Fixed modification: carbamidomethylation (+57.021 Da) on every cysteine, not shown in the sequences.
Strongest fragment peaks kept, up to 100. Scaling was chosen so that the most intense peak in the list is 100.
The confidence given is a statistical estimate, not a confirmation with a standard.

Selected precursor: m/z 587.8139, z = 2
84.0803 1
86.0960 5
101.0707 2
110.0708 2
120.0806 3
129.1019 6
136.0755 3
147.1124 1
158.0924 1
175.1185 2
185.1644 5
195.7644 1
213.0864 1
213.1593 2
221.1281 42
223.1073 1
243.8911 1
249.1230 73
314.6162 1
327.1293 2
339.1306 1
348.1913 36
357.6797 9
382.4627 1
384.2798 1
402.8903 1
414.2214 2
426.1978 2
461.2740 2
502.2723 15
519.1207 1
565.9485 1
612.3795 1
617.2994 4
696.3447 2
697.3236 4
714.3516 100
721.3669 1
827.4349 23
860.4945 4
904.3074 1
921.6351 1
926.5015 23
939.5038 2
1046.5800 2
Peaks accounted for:
714.3516,y7
249.1230,b2
221.1281,a2
348.1913,b3
926.5015,y9
827.4349,y8
502.2723,y5
357.6797,y7^2
185.1644,internal VI-CO
86.0960,imm L/I
617.2994,y6
697.3236,y7-NH3
120.0806,imm F
426.1978,internal PDNV
327.1293,internal PDN
213.1593,internal VI
175.1185,y1
461.2740,b4
696.3447,y7-H2O
414.2214,y8^2
213.0864,internal PD
158.0924,y1-NH3
Matches:
1) TFVIPDNVGGR - 99%
Modified residues: none | Calculated mass: 1173.6142 Da | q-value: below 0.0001 | Protein: Glucose-6-phosphate isomerase (pgi, A0A2G9IE43) | Location: 195-205 | Protein's organism: Prevotella intermedia | Order not fixed by the main ion series: T1-F2, N7-G10

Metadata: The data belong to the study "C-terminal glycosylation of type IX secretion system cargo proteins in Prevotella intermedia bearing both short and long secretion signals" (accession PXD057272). The sample comes from Prevotella intermedia ATCC 25611 = DSM 20706. Sample details: strain: ATCC 25611; medium: brain-heart infusion and tryptic soy broth with hemin, vitamin K and cysteine; time: 24 h growth. Digestion of the proteins employed trypsin. Acquisition instrument: Orbitrap Fusion Lumos.